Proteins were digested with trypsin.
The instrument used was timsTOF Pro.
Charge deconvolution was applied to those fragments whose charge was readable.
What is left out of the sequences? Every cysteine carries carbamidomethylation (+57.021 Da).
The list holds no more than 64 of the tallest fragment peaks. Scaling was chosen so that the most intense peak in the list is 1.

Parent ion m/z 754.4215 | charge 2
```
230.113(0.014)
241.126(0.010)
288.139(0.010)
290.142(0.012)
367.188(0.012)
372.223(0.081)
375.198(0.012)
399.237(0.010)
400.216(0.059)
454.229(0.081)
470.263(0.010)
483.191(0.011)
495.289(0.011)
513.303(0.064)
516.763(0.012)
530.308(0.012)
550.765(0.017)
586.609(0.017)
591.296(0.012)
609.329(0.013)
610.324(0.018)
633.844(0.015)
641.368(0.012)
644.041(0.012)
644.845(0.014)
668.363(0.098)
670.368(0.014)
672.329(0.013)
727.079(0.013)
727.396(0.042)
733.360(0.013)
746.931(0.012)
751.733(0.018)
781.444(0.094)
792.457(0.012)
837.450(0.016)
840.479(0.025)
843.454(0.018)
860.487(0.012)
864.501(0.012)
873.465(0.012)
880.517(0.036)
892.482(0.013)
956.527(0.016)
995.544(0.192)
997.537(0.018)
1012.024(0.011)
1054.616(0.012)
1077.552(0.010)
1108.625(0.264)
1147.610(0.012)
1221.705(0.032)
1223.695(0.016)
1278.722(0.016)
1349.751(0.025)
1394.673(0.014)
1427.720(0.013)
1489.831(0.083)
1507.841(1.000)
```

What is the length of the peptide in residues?
14 residues in total.

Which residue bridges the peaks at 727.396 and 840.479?
The residue mass of leucine or isoleucine (L/I) is 113.084, which matches the gap of 113.083.

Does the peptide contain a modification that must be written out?
Yes, the peptide has hydroxyisobutyrylation on K10.

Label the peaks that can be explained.
mz,ion
454.229,y4
668.363,y5
781.444,y6
880.517,y7
995.544,y8
1108.625,y9
1221.705,y10
1278.722,y11
1349.751,y12
230.113,b3
400.216,b5
513.303,b6
727.396,b8
840.479,b9
1054.616,b10
495.289,b6-H2O
610.324,b7-H2O
372.223,a5
1507.841,parent

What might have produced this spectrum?
TGAGIIDVIK(hib)SGYK - probable, 90%

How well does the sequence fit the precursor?
The calculated m/z equals 754.4220; accordingly, the error equals -0.6 ppm.

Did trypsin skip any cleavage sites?
There are none.